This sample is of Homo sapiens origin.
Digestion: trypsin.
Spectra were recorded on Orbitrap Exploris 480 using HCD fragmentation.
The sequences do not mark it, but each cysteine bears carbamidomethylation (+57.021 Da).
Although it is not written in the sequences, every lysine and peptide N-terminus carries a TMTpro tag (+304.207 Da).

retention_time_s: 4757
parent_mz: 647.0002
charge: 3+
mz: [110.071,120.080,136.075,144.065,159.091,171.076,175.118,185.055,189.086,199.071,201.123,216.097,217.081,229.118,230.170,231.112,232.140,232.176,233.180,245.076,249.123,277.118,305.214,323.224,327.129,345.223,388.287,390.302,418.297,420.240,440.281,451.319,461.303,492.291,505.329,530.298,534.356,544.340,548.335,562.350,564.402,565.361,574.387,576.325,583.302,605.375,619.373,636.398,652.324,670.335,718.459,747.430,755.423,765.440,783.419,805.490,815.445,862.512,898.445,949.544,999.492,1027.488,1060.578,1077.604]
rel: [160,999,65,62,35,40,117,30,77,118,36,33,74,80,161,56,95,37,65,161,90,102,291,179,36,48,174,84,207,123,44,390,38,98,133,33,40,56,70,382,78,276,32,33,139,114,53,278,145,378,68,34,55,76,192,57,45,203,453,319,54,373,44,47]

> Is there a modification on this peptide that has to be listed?
No, none.

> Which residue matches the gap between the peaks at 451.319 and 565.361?
The two peaks differ by 114.042; this matches asparagine (N), residue mass 114.043.

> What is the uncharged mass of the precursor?
Computed: 1937.979 Da. Method: (m/z − 1.00728) × 3.

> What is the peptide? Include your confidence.
DYSLDEFEANK
How sure: 0.99

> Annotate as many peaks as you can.
451.319: y1 | 565.361: y2 | 636.398: y3 | 765.440: y4 | 420.240: b1 | 583.302: b2 | 670.335: b3 | 783.419: b4 | 898.445: b5 | 1027.488: b6 | 548.335: y2-NH3 | 619.373: y3-NH3 | 747.430: y4-H2O | 652.324: b3-H2O | 755.423: a4 | 999.492: a6 | 201.123: int SL | 217.081: int DE-CO | 229.118: int LD | 245.076: int DE | 249.123: int EF-CO | 277.118: int EF | 120.080: immonium F | 136.075: immonium Y | 305.214: cleaved tag

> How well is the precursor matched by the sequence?
-4.1 ppm, based on a calculated m/z of 647.0029.

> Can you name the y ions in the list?
y1, y2, y3 and y4.

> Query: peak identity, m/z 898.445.
That's b5 at m/z 898.445, in other words the first 5 residues (DYSLD), charge 1+.

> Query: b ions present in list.
b1, b2, b3, b4, b5 and b6.